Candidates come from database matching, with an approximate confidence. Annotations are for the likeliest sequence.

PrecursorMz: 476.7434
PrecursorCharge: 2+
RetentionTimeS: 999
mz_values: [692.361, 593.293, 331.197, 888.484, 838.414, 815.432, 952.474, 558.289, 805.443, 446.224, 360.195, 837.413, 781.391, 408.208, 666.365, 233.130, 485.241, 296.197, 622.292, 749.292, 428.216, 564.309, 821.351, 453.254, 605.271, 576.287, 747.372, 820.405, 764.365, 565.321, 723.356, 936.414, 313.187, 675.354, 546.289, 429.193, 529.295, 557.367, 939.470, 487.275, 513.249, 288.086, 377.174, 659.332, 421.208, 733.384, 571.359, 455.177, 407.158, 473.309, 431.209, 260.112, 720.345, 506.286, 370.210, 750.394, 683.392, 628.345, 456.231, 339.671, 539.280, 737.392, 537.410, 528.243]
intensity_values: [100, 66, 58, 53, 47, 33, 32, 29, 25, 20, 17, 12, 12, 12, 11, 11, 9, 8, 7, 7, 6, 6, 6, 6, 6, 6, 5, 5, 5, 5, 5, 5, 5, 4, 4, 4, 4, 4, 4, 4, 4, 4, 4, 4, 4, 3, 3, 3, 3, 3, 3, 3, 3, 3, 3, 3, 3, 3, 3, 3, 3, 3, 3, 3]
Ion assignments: [(233.130, "a2"), (296.197, "b3-CH4SO"), (313.187, "y3-H2O"), (331.197, "y3"), (360.195, "b3"), (428.216, "y4-H2O"), (429.193, "y4-NH3"), (446.224, "y4"), (558.289, "b5-CH4SO"), (593.293, "y5"), (622.292, "b5"), (692.361, "y6"), (805.443, "y7"), (952.474, "p")]
Proposed peptide: M[Oxidation]LVFDPSK
Confidence: 99%
Modifications: oxidation on M1
Formula: C43H69N9O13S
Monoisotopic mass: 951.4736 Da
Precursor mass error: -1.4 ppm
Matched intensity: 52%
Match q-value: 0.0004
From protein: Serine/threonine-protein kinase NLK (Nlk, O54949)
Position in protein: 407-414
Neutral mass: 951.472 Da
Stretches of unproven order: P6-K8

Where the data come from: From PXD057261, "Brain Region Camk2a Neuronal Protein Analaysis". Source species: Mus musculus. Experimental condition: extract: BONCAT-labelled protein enrichment (DBCO beads). The sample was digested using trypsin. Note that the instrument was timsTOF Pro.